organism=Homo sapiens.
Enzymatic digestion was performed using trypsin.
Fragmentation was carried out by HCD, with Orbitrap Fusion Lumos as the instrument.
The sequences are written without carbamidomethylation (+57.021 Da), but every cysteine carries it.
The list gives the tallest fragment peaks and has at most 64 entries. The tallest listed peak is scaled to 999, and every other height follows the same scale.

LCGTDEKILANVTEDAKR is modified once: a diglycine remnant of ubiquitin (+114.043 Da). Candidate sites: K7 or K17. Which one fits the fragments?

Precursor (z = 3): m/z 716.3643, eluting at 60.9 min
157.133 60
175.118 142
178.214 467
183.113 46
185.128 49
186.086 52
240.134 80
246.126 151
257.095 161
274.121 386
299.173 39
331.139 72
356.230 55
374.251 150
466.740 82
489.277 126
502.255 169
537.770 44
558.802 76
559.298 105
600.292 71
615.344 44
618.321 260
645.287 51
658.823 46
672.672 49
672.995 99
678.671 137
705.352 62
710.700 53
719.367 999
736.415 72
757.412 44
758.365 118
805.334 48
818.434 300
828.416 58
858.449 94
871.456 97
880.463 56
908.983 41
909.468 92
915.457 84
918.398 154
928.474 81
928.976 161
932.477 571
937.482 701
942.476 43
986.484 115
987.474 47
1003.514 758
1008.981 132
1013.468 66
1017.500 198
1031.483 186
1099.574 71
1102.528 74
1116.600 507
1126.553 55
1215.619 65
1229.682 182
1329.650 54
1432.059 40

The ions y6+ at 719.367, y9+ at 1003.514 and y10+ at 1116.600 fit K7 and not K17. The site is K7, and the peptide is written LCGTDEK(+114.04)ILANVTEDAKR.

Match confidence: 99%
Interpreted peaks:
int. LA-CO 157.133
y1+ 175.118
int. LA 185.128
int. AN 186.086
a2+ 246.126
b2+ 274.121
int. LAN 299.173
b3+ 331.139
int. K(+114.04)I 356.230
y3+ 374.251
y8++ 466.740
y4+ 489.277
y9++ 502.255
y10++ 558.802
y10++ 13C 559.298
y11++ 615.344
y5+ 618.321
y17+++ 678.671
y6+ 719.367
y12++ 736.415
y7+ 818.434
y14++ 858.449
y15++ 908.983
y8-NH3+ 915.457
b7+ 918.398
y16-H2O++ 928.474
y16-NH3++ 928.976
y8+ 932.477
y16++ 937.482
y9-NH3+ 986.484
y9+ 1003.514
y17-NH3++ 1008.981
b8-H2O+ 1013.468
y17++ 1017.500
b8+ 1031.483
y10-NH3+ 1099.574
y10+ 1116.600
b9-H2O+ 1126.553
y11+ 1229.682
b11+ 1329.650